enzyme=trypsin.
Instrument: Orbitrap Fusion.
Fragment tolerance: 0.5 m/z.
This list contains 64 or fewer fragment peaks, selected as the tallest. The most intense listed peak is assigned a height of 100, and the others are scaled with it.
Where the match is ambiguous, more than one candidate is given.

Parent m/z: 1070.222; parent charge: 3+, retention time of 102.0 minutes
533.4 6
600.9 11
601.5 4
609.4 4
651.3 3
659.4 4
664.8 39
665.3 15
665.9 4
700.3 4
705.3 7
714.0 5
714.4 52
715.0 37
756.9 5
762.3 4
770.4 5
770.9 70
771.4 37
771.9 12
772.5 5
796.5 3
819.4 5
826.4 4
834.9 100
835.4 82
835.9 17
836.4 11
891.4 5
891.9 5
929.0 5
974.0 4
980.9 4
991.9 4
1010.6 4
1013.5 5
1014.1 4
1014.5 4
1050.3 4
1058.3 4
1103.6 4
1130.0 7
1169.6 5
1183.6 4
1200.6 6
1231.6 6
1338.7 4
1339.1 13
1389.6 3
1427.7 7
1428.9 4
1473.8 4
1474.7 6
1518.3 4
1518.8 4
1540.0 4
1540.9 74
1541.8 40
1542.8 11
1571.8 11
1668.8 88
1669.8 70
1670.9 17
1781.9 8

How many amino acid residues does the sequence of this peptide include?
Residues: 25.

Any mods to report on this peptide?
Yes. On the peptide: a TMTpro tag on the N-terminus.

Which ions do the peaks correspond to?
y4 at 533.4, b8²⁺ at 600.9, b3 at 659.4, b9²⁺ at 664.8, b10²⁺ at 714.4, b11²⁺ at 770.9, b4 at 796.5, b12²⁺ at 819.4, y14²⁺ at 834.9, y15²⁺ at 891.4, y9 at 1103.6, b8-NH3 at 1183.6, b8 at 1200.6, y10 at 1231.6, b21²⁺ at 1339.1, b10 at 1427.7, b10 M+1 at 1428.9, y12 at 1474.7, b11 at 1540.9, b11 M+1 at 1541.8, y13 at 1571.8, y14 at 1668.8, y14 M+1 at 1669.8, y15 at 1781.9

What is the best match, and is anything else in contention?
1. (tmtpro)-LQIHSMADQVLPPGWQEEQAITWAR: 99%

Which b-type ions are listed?
b3, b4, b8, b9, b10, b11, b12 and b21.